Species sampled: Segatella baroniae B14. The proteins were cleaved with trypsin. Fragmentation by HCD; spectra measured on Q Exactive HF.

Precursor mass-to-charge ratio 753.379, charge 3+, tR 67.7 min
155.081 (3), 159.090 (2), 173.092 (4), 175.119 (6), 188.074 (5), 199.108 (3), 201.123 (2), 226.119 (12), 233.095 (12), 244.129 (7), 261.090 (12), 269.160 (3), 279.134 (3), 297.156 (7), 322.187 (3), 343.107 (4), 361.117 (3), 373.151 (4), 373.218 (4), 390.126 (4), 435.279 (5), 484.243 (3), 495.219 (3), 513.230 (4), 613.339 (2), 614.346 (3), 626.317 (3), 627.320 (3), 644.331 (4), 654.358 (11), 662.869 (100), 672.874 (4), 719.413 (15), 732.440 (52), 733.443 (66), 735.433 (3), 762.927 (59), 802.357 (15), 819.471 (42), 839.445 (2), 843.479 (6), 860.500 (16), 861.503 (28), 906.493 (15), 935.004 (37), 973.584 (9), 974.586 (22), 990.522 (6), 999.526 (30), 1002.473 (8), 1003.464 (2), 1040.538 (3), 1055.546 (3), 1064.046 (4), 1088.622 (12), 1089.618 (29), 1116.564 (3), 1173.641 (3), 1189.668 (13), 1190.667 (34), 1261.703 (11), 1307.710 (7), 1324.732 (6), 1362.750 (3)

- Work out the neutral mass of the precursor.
  2257.115 Da; that is (m/z − 1.00728) times 3.

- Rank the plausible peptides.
  MEEGC[Propionamide]LSIPGLSENVVRPTR (confidence 90%)

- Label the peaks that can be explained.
  175.119: y1 +R, 373.218: y3 +PT, 614.346: y11++, 1324.732: y12 +P, 662.869: y12++, 719.413: y13++ +I, 762.927: y14++ +S, 819.471: y15++ +L, 906.493: y16++ +C[Propionamide], 935.004: y17++ +G, 999.526: y18++ +E, 1064.046: y19++ +E, 261.090: b2 +ME, 1307.710: y12-NH3, 654.358: y12-NH3++, 990.522: y18-H2O++, 233.095: a2, 155.081: PG internal, 199.108: PT internal, 201.123: LS internal, 343.107: EGC[Propionamide]-H2O internal, 361.117: EGC[Propionamide] internal, 484.243: PGLSE internal

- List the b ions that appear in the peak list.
  b2.

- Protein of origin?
  Peptide deformylase (def, D8DUP0), residues 95 to 114.

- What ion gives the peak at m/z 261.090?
  What appears at m/z 261.090 is b2, namely the first 2 residues (ME), charge 1+.